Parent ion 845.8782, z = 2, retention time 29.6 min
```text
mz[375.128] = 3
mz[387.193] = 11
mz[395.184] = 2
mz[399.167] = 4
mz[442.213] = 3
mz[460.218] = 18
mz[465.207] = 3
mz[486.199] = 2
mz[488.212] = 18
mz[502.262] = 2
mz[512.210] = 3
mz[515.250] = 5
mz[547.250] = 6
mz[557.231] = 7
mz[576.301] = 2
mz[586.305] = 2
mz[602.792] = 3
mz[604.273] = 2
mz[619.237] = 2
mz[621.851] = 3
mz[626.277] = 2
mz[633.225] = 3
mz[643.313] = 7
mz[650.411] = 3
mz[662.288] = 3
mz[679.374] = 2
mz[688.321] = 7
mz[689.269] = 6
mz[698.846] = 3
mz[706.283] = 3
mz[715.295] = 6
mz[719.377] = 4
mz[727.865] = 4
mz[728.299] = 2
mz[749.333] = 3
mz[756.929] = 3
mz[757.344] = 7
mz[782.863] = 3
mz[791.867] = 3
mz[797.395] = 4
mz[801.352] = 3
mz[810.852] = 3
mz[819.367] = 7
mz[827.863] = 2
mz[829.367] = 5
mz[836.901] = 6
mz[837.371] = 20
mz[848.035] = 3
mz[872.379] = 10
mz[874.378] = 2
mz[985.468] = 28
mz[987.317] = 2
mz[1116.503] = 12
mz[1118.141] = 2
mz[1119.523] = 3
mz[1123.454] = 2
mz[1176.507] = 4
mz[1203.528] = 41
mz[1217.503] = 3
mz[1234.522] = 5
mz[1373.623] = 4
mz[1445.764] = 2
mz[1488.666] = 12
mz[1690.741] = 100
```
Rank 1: AMDGISMLDNGAGAPDR
Confidence: 99%
Mods: none; Elemental formula: C67H111N21O26S2; Calculated mass: 1689.7451 Da; Precursor error: -1.9 ppm; Explained intensity: 71%; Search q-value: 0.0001; Organism: Periconia digitata; Precursor neutral mass: 1689.742 Da; Specificity: one end was not made by the enzyme; Residues the ladder does not order: A1-M2, G13-A14, P15-R17
Annotation: 387.193: y_3 | 515.250: y_5 | 586.305: y_6 | 643.313: y_7 | 757.344: y_8 | 872.379: y_9 | 985.468: y_10 | 1116.503: y_11 | 1203.528: y_12 | 1373.623: y_14 | 1488.666: y_15 | 375.128: b_4 | 488.212: b_5 | 706.283: b_7 | 819.367: b_8 | 1176.507: b_12 | 626.277: y_7-NH3 | 557.231: b_6-H2O | 801.352: b_8-H2O | 460.218: a_5 | 837.371: prec-NH3++ | 1690.741: prec

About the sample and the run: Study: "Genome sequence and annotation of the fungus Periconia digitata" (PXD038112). The biological material was derived from Periconia digitata. Experimental condition: strain: Y3 (CNCM I-4278); material: mycelium. Digestion was done with trypsin. Spectrometer: timsTOF Pro.